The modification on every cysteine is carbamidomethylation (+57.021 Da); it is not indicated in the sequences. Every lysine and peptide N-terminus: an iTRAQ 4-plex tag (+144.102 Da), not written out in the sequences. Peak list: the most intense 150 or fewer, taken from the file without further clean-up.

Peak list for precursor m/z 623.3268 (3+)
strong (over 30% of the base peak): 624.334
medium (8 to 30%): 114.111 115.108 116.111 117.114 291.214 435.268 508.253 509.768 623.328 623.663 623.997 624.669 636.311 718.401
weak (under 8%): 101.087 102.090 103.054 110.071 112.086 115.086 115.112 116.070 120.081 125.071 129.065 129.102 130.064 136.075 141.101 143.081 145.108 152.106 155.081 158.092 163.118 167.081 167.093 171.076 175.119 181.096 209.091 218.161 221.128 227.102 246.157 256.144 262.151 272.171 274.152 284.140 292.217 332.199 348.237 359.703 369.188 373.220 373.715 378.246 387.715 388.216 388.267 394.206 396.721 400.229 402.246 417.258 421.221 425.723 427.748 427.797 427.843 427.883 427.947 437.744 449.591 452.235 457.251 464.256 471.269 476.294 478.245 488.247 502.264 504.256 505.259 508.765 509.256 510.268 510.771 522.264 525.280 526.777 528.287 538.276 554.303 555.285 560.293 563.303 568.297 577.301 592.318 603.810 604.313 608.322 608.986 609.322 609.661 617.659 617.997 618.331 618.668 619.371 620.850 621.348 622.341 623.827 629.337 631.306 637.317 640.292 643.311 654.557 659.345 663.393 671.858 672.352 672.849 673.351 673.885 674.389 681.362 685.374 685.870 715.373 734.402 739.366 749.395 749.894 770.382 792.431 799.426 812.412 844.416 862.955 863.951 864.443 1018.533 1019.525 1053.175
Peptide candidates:
1) TFDQLTPEESKER [99%]
Modified residues: only the fixed ones | Elemental formula: C75[13C]6H130N20[15N]2O28 | Precursor error: +1.0 ppm | Share of listed intensity explained: 40% | Protein: Calumenin (CALU, O43852) | Protein positions: 60-72 | Organism: Homo sapiens
Fragment annotation: 623.66 [p³⁺ iso1] | 623.33 [p³⁺] | 116.11 [reporter] | 624.00 [p³⁺ iso2] | 508.25 [b3] | 509.77 [y7²⁺] | 636.31 [b4] | 114.11 [reporter] | 115.11 [reporter] | 117.11 [reporter] | 510.27 [y7²⁺ iso1] | 145.11 [tag ion] | 120.08 [immonium F] | 509.26 [b3 iso1] | 175.12 [y1] | 246.16 [b1] | 1018.53 [y7] | 637.32 [b4 iso1] | 749.40 [b5] | 663.39 [y4] | 560.29 [y8²⁺] | 158.09 [y1-NH3] | 396.72 [y5²⁺] | 332.20 [y4²⁺] | 715.37 [internal-PEESK] | 672.35 [y10-NH3²⁺] | 387.72 [y5-H2O²⁺] | 218.16 [a1] | 510.77 [y7²⁺ iso2] | 792.43 [y5] | 671.86 [y10-H2O²⁺] | 672.85 [y10-NH3²⁺ iso1] | 388.22 [y5-H2O²⁺ iso1] | 112.09 [immonium R-NH3] | 844.42 [internal-PEESKE] | 673.35 [y10-NH3²⁺ iso2] | 115.11 [reporter] | 608.32 [y9-NH3²⁺] | 452.24 [y6-H2O²⁺]

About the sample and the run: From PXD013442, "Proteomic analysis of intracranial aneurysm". Material from Homo sapiens was analysed. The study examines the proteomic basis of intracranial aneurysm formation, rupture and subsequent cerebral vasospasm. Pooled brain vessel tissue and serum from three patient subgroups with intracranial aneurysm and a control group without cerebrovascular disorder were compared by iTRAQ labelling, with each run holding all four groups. Sample details: material: brain vessel tissue; groups in itraq mix: control and three intracranial aneurysm subgroups (pooled). Digestion of the proteins employed trypsin. The spectra come from LTQ Orbitrap, and fragmentation was by HCD.